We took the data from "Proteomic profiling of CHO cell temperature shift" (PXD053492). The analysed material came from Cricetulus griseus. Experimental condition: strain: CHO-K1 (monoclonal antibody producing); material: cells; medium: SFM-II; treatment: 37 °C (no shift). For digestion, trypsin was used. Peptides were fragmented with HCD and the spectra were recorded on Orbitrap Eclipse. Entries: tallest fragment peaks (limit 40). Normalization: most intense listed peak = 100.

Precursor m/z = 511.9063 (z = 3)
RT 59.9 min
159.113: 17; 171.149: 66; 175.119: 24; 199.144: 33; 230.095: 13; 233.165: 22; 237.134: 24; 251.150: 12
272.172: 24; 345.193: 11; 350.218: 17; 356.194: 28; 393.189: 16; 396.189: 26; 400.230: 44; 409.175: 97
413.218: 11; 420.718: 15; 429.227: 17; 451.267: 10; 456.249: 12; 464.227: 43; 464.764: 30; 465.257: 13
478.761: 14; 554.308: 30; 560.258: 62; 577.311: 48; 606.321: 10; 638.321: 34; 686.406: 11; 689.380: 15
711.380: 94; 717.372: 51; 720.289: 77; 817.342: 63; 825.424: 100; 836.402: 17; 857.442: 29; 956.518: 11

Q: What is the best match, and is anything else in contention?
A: VHLFGYPC(cam)C(cam)QPR
How sure: very strong

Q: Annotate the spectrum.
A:
mz,ion
175.12,y1+
237.13,b2+
272.17,y2+
350.22,b3+
400.23,y3+
409.18,y6++
554.31,b5+
560.26,y4+
689.38,a6+
717.37,b6+
720.29,y5+
817.34,y6+
Probably mixed in: KREELSNVLAAM(ox)R/3 at m/z 511.61, with y3+ 393.19, y4+ 464.23, y5+ 577.31, b7+ 857.44, b8+ 956.52